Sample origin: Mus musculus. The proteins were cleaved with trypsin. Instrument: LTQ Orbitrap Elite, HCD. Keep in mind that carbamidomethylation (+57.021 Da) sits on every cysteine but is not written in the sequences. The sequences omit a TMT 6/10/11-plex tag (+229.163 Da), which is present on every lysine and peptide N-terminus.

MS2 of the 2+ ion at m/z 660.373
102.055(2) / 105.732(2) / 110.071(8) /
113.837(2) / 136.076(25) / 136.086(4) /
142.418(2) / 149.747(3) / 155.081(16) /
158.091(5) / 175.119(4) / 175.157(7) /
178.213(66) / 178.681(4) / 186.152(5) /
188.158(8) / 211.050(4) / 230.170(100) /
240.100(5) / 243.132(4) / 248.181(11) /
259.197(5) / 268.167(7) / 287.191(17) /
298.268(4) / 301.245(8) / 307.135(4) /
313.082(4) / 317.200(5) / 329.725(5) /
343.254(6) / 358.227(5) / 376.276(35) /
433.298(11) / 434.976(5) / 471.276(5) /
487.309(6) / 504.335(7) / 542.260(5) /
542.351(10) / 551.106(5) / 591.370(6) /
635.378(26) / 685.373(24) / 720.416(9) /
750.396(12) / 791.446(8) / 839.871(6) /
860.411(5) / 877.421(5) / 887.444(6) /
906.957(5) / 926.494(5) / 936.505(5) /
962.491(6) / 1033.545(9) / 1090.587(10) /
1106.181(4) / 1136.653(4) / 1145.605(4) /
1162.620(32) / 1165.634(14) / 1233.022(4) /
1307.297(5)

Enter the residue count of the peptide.
The peptide has 8 residues.

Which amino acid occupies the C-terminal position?
K = lysine.

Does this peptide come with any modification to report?
Yes. On the peptide: oxidation on W6.

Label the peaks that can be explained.
mz,ion
376.276,y1
433.298,y2
635.378,y3
750.396,y4
936.505,y6
1033.545,y7
287.191,b1
471.276,b3
685.373,b5
887.444,b6
259.197,a1
230.170,whole tag

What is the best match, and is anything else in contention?
GPSVDW(+15.99)GK
Match probability: 90%
Close rivals: none in contention

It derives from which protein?
UTP--glucose-1-phosphate uridylyltransferase (Ugp2, Q91ZJ5), residues 70 to 77.

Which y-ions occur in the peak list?
y1, y2, y3, y4, y6 and y7.

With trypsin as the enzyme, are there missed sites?
Missed sites: 0.